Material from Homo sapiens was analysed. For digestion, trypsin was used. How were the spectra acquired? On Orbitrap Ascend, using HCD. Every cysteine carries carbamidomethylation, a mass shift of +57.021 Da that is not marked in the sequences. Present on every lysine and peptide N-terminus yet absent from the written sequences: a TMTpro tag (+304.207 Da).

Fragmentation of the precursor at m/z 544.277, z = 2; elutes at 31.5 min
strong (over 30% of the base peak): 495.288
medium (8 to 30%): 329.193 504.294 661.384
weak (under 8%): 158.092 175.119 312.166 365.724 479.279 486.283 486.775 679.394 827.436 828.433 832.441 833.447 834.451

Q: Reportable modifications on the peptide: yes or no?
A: Yes, modified as follows: phosphorylation on S4.

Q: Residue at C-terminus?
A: Arginine, i.e. R.

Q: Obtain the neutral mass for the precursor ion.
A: 1086.539 Da; that is (m/z − 1.00728) times 2.

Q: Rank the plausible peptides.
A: SSLS[Phospho]PGR - fairly confident

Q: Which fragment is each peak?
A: 158.09: y1-NH3; 175.12: y1; 312.17: y3-NH3; 329.19: y3; 479.28: b2; 495.29: prec-H3PO4 2+; 661.38: b4-H3PO4

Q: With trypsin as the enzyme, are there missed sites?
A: No missed sites.